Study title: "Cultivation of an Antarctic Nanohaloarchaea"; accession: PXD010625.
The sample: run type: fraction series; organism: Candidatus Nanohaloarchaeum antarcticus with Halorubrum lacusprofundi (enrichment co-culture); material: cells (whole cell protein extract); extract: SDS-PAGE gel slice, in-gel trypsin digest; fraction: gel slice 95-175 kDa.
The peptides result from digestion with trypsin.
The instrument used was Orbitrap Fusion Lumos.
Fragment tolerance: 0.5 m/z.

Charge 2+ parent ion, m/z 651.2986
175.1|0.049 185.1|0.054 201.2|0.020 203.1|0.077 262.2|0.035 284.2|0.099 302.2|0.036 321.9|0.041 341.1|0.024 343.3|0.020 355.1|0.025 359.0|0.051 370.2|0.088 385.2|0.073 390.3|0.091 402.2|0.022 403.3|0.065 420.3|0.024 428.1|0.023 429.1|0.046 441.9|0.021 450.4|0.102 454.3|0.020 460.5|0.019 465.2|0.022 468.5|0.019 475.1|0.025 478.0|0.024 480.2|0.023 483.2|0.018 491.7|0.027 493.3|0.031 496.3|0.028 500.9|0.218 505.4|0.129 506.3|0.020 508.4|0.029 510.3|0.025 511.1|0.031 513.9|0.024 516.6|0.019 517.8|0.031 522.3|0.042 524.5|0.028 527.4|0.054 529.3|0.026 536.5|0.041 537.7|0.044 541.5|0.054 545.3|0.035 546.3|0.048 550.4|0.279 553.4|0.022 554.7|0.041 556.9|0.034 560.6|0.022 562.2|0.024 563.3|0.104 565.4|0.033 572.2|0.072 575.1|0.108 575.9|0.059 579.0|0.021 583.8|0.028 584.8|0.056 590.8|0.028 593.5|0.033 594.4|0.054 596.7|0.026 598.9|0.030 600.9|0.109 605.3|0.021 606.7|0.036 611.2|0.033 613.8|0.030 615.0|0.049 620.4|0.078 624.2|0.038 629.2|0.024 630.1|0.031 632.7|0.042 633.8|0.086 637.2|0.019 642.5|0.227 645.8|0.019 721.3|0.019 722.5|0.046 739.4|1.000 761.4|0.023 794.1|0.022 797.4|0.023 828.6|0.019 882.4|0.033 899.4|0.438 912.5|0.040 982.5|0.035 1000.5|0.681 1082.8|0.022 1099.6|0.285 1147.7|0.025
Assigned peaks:
| m/z | ion |
|---|---|
| 262.2 | y2 +SR |
| 390.3 | y3 +Q |
| 505.4 | y4 +D |
| 739.4 | y6 +PH |
| 370.2 | y6 2+ |
| 899.4 | y7 +C[Carbamidomethyl] |
| 450.4 | y7 2+ |
| 1000.5 | y8 +T |
| 500.9 | y8 2+ |
| 1099.6 | y9 +V |
| 550.4 | y9 2+ |
| 600.9 | y10 2+ +T |
| 203.1 | b2 +TT |
| 302.2 | b3 +V |
| 403.3 | b4 +T |
| 563.3 | b5 +C[Carbamidomethyl] |
| 797.4 | b7 +PH |
| 912.5 | b8 +D |
| 721.3 | y6-H2O |
| 882.4 | y7-NH3 |
| 982.5 | y8-H2O |
| 185.1 | b2-H2O |
| 284.2 | b3-H2O |
| 385.2 | b4-H2O |
| 545.3 | b5-H2O |
| 642.5 | precursor-H2O 2+ |
| 506.3 | y4 M+1 |
Rank 1: TTVTC[Carbamidomethyl]PHDQSR
Confidence: firm
Formula: C51H84N18O20S
Theoretical neutral mass: 1300.5830 Da
Precursor neutral mass: 1300.583 Da
Order taken from the database: P6-H7, S10-R11